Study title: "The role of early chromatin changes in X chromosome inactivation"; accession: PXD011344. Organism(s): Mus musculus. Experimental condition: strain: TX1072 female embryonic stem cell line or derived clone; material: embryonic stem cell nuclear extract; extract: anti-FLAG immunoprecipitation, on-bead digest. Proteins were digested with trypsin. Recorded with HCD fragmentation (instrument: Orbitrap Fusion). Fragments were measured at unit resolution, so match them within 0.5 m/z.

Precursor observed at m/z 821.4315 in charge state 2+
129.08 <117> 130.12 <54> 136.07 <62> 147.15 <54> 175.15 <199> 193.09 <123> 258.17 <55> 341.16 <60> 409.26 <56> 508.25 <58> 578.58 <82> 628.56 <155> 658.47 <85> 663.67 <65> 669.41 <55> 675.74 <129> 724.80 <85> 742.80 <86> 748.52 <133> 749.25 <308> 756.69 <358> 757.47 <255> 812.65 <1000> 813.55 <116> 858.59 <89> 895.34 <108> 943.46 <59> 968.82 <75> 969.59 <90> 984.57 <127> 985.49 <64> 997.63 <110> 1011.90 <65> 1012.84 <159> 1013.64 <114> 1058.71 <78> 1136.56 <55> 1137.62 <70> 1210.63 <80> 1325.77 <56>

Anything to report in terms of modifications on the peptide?
Nope.

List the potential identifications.
EGAEQLRAELLQER (confident)

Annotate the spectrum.
175.15 y1+, 258.17 b3+, 628.56 y10++ or b6+, 658.47 y5+, 756.69 y13++, 812.65 parent-H2O++, 858.59 y7+, 984.57 b9+, 985.49 b9+ M+1, 997.63 y8-NH3+, 1210.63 b11+

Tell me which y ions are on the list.
y1, y5, y7 and y13.

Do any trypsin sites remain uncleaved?
1 (after R7).